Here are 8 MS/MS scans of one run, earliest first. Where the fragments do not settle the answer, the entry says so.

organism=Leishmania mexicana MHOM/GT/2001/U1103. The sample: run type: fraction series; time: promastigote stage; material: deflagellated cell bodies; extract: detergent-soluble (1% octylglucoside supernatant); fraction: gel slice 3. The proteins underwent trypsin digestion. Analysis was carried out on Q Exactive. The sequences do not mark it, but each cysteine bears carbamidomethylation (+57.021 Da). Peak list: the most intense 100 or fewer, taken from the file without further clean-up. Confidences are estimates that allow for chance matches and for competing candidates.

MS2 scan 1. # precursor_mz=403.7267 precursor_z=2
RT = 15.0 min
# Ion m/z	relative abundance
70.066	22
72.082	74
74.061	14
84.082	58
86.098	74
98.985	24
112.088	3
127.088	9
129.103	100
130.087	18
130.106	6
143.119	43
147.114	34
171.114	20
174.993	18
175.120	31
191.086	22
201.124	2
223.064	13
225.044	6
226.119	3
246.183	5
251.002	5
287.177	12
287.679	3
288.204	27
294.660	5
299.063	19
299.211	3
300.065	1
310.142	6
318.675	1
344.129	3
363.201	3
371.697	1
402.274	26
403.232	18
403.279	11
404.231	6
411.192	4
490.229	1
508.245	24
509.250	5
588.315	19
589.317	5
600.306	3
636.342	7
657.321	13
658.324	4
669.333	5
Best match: AVKPTM(diox)K (0.90)
Share of listed intensity explained: 53% | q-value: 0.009
Annotation: {"70.066": "P immonium", "72.082": "V immonium", "74.061": "T immonium", "84.082": "K-NH3 immonium", "129.103": "y1-H2O", "130.087": "y1-NH3", "130.106": "y1-H2O M+1", "143.119": "a2", "147.114": "y1", "171.114": "b2", "299.211": "b3", "310.142": "y2", "318.675": "y5++", "411.192": "y3", "490.229": "y4-H2O", "508.245": "y4", "509.250": "y4 M+1", "636.342": "y5"}

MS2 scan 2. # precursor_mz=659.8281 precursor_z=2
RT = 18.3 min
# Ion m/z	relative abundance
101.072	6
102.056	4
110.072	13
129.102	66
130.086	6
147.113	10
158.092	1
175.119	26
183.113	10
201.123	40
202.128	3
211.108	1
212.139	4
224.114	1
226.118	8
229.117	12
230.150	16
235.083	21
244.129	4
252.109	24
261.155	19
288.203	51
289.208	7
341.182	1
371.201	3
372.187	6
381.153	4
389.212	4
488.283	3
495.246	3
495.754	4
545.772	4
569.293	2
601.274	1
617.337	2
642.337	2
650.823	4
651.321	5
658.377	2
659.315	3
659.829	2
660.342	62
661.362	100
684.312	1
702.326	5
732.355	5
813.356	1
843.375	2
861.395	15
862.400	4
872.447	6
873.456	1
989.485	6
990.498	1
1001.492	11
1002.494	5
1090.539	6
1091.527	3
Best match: EVTKEDEVQNK (0.75)
Annotation: {"101.072": "Q immonium", "102.056": "a1", "129.102": "y1-H2O", "130.086": "y1-NH3", "147.113": "y1", "201.123": "a2", "202.128": "a2 M+1", "211.108": "b2-H2O", "229.117": "b2", "244.129": "y2-NH3", "261.155": "y2", "371.201": "y3-H2O", "372.187": "y3-NH3", "389.212": "y3", "488.283": "y4", "495.246": "y8++", "545.772": "y9++", "569.293": "b5-H2O", "617.337": "y5", "650.823": "precursor-H2O++", "651.321": "precursor-NH3++", "659.829": "precursor++", "684.312": "b6-H2O", "702.326": "b6", "732.355": "y6", "813.356": "b7-H2O", "843.375": "y7-H2O", "861.395": "y7", "862.400": "y7 M+1", "989.485": "y8", "1090.539": "y9"}

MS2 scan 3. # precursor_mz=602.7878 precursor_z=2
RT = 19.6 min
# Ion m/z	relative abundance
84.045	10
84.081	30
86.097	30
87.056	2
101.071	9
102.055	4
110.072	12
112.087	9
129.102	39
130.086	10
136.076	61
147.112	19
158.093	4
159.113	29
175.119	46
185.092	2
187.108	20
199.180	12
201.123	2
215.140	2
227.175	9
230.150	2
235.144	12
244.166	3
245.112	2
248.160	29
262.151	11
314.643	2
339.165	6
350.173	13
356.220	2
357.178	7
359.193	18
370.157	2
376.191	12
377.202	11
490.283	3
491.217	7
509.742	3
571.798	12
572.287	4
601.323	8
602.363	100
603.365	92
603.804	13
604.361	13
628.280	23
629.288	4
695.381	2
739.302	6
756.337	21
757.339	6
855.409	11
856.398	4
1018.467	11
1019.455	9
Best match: SVYVQHN(deam)NSR (0.95)
Share of listed intensity explained: 39% | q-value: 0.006
Annotation: {"84.045": "Q-NH3 immonium", "87.056": "N immonium", "101.071": "Q immonium", "110.072": "H immonium", "112.087": "R-NH3 immonium", "136.076": "Y immonium", "158.093": "y1-NH3", "159.113": "a2", "175.119": "y1", "187.108": "b2", "262.151": "y2", "314.643": "y5++", "350.173": "b3", "370.157": "y6-NH3++", "376.191": "y3", "491.217": "y4", "509.742": "y8++", "628.280": "y5", "629.288": "y5 M+1", "739.302": "y6-NH3", "756.337": "y6", "757.339": "y6 M+1", "855.409": "y7", "1018.467": "y8"}

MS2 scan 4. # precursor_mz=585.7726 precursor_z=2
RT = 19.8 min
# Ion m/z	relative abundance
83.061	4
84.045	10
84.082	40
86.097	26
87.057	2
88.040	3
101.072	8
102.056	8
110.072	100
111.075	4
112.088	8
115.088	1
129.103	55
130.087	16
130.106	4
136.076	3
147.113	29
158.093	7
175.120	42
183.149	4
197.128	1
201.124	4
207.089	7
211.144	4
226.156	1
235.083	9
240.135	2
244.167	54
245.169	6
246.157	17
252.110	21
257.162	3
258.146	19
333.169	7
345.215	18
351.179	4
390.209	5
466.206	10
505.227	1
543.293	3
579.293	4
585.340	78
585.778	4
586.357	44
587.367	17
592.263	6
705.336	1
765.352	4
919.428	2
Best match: HNVDISN(deam)DQK (0.75) or HNVDISNDQ(deam)K (0.20)
Annotation (top candidate): {"84.045": "Q-NH3 immonium", "84.082": "K-NH3 immonium", "86.097": "L/I immonium", "87.057": "N immonium", "88.040": "D immonium", "101.072": "Q immonium", "110.072": "H immonium", "111.075": "H immonium M+1", "129.103": "y1-H2O", "130.087": "y1-NH3", "130.106": "y1-H2O M+1", "147.113": "y1", "201.124": "internal IS", "235.083": "b2-NH3", "252.110": "b2", "257.162": "y2-H2O", "258.146": "y2-NH3", "333.169": "b3-H2O", "351.179": "b3", "466.206": "b4", "505.227": "y4", "579.293": "b5", "585.778": "precursor++", "592.263": "y5"}

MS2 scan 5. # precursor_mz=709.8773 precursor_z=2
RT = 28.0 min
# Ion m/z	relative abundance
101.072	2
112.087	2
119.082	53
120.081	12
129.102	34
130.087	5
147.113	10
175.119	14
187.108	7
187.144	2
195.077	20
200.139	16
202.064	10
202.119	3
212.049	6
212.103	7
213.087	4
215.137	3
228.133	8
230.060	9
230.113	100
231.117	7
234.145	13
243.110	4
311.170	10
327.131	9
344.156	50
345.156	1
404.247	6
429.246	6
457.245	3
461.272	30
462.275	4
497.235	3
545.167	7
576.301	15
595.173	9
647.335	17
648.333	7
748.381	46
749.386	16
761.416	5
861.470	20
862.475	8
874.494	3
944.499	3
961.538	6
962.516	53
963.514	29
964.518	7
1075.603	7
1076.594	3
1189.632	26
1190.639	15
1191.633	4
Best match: TQNITITAN(deam)GGLSK (0.99)
Share of listed intensity explained: 77% | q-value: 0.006
Annotation: {"101.072": "Q immonium", "129.102": "y1-H2O", "130.087": "y1-NH3", "147.113": "y1", "187.144": "internal IT-CO", "200.139": "internal NI-CO", "202.119": "a2", "212.103": "b2-H2O", "213.087": "b2-NH3", "215.137": "internal IT", "228.133": "internal NI", "230.113": "b2", "231.117": "b2 M+1", "234.145": "y2", "243.110": "internal QN", "327.131": "b3-NH3", "344.156": "b3", "345.156": "b3 M+1", "404.247": "y4", "429.246": "a4", "457.245": "b4", "461.272": "y5", "462.275": "y5 M+1", "576.301": "y6", "647.335": "y7", "648.333": "y7 M+1", "748.381": "y8", "749.386": "y8 M+1", "861.470": "y9", "862.475": "y9 M+1", "944.499": "y10-H2O", "962.516": "y10", "963.514": "y10 M+1", "964.518": "y10 M+2", "1075.603": "y11", "1189.632": "y12", "1190.639": "y12 M+1", "1191.633": "y12 M+2"}

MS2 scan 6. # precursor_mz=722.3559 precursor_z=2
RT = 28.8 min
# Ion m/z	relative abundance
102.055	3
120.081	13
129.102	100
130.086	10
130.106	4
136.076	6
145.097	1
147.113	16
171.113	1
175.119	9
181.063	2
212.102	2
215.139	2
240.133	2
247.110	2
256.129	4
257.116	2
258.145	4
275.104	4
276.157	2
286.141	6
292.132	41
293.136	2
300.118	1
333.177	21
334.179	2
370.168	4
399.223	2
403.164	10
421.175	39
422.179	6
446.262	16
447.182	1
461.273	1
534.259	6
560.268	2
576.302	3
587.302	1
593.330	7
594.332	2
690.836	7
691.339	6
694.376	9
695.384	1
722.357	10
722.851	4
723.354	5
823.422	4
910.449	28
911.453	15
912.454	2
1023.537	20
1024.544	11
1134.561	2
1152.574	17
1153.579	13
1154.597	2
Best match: M(diox)KEISETFLGEK (0.80)
Annotation: {"102.055": "E immonium", "120.081": "F immonium", "129.102": "y1-H2O", "130.086": "y1-NH3", "130.106": "y1-H2O M+1", "147.113": "y1", "171.113": "internal LG", "258.145": "y2-H2O", "275.104": "b2-NH3", "276.157": "y2", "292.132": "b2", "293.136": "b2 M+1", "333.177": "y3", "334.179": "y3 M+1", "403.164": "b3-H2O", "421.175": "b3", "422.179": "b3 M+1", "446.262": "y4", "534.259": "b4", "576.302": "y5-NH3", "593.330": "y5", "594.332": "y5 M+1", "694.376": "y6", "695.384": "y6 M+1", "722.357": "precursor++", "823.422": "y7", "910.449": "y8", "911.453": "y8 M+1", "912.454": "y8 M+2", "1023.537": "y9", "1024.544": "y9 M+1", "1134.561": "y10-H2O", "1152.574": "y10", "1153.579": "y10 M+1"}

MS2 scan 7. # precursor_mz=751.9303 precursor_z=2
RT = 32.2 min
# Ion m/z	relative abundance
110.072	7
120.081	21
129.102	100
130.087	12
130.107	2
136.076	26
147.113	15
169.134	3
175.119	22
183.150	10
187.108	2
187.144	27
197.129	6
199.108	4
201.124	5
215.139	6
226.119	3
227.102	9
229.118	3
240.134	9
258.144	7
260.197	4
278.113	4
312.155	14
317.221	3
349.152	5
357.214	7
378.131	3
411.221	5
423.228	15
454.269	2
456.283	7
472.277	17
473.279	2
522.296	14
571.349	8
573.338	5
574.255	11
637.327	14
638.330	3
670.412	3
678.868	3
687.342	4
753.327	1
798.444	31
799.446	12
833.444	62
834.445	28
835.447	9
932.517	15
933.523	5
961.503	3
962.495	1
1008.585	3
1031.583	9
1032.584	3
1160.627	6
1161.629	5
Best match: TLKEVVPVDVM(diox)LK (0.90)
Share of listed intensity explained: 71% | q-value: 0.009
Annotation: {"129.102": "y1-H2O", "130.087": "y1-NH3", "130.107": "y1-H2O M+1", "147.113": "y1", "187.144": "a2", "197.129": "b2-H2O", "201.124": "internal EV-CO", "215.139": "b2", "229.118": "internal EV", "240.134": "internal KE-H2O", "258.144": "internal KE", "260.197": "y2", "312.155": "internal PVD", "357.214": "internal KEV", "378.131": "internal DVM(diox)", "423.228": "y3", "454.269": "b4-H2O", "456.283": "internal KEVV", "472.277": "b4", "473.279": "b4 M+1", "522.296": "y4", "571.349": "b5", "574.255": "internal PVDVM(diox)", "637.327": "y5", "638.330": "y5 M+1", "670.412": "b6", "687.342": "internal PVDVM(diox)L", "833.444": "y7", "834.445": "y7 M+1", "835.447": "y7 M+2", "932.517": "y8", "933.523": "y8 M+1", "1031.583": "y9", "1032.584": "y9 M+1", "1160.627": "y10", "1161.629": "y10 M+1"}

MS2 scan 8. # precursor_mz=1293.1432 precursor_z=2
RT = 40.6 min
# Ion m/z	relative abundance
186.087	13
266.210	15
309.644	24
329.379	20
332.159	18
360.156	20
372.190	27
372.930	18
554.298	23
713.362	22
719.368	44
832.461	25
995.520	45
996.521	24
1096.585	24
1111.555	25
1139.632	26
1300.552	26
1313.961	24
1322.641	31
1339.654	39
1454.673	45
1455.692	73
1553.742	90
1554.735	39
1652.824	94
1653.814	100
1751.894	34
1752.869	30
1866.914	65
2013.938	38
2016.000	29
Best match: LSSGQVFDVVVN(deam)QTDYISELNTR (0.90)
Share of listed intensity explained: 66% | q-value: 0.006
Annotation: {"186.087": "internal GQ", "372.190": "internal SGQV", "554.298": "b6-H2O", "719.368": "b7", "832.461": "y7", "995.520": "y8", "996.521": "y8 M+1", "1322.641": "y11-NH3", "1339.654": "y11", "1454.673": "y12", "1553.742": "y13", "1554.735": "y13 M+1", "1652.824": "y14", "1653.814": "y14 M+1", "1751.894": "y15", "1866.914": "b17", "2013.938": "y17"}